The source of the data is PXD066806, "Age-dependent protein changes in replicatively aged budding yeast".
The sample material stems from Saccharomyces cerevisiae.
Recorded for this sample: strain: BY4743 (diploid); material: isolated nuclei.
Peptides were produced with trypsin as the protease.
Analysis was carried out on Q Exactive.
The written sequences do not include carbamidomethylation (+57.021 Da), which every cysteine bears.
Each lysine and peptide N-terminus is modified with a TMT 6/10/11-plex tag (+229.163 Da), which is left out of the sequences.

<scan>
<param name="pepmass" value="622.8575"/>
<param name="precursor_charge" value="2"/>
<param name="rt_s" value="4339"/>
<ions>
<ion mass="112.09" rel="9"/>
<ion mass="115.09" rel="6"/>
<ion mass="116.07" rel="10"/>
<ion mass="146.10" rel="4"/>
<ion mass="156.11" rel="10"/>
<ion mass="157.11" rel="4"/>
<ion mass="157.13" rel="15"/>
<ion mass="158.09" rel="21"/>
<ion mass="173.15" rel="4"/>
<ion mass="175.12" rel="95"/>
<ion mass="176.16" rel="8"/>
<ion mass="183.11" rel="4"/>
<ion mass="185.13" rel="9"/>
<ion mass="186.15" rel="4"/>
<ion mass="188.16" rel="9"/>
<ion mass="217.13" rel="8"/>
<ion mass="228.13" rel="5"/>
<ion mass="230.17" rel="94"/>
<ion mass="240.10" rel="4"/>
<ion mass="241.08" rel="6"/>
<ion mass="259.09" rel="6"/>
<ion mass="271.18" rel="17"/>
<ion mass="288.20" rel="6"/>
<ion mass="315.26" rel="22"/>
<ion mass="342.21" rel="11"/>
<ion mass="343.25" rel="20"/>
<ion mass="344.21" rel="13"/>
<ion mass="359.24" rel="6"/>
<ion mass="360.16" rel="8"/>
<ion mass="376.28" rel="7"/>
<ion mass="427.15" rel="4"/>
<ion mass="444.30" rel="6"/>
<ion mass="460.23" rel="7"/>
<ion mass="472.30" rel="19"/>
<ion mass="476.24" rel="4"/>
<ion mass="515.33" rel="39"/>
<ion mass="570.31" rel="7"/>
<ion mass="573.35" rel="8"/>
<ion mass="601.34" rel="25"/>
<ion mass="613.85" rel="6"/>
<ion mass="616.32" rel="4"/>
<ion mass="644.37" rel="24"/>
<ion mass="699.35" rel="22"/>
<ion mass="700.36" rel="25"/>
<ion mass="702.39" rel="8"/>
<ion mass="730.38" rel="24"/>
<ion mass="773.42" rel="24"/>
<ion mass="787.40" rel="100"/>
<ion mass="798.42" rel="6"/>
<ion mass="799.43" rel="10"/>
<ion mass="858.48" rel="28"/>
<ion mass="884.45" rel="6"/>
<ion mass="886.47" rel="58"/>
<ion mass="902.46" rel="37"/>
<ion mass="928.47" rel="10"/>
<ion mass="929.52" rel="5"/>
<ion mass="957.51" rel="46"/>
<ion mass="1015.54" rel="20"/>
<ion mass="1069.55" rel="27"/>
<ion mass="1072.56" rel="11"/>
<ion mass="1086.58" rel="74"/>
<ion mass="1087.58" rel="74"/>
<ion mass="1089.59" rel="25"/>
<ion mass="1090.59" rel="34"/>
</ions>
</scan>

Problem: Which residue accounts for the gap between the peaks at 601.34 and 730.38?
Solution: The gap amounts to 129.04; the matching residue is glutamate (E) at residue mass 129.04.

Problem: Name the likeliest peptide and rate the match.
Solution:
1. IEEEGVALR (firm)

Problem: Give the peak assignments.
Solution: {"immonium R-NH3": 112.09, "y1-H2O": 157.11, "internal AL-CO": 157.13, "y1-NH3": 158.09, "y1": 175.12, "internal AL": 185.13, "internal GVA": 228.13, "whole tag": 230.17, "internal EE-H2O": 241.08, "internal EE": 259.09, "y2-NH3": 271.18, "y2": 288.20, "a1": 315.26, "y3-NH3": 342.21, "b1": 343.25, "y3": 359.24, "a2": 444.30, "b2": 472.30, "y5": 515.33, "a3": 573.35, "b3": 601.34, "prec-H2O^2+": 613.85, "y6": 644.37, "a4": 702.39, "b4": 730.38, "y7": 773.42, "b5": 787.40, "a6": 858.48, "y8-H2O": 884.45, "b6": 886.47, "y8": 902.46, "a7": 929.52, "b7": 957.51}

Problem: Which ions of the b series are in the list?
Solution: b1, b2, b3, b4, b5, b6 and b7.

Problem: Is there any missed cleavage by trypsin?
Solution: No, none.

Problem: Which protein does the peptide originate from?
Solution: Peroxiredoxin TSA1 (TSA1, P34760), residues 116 to 124.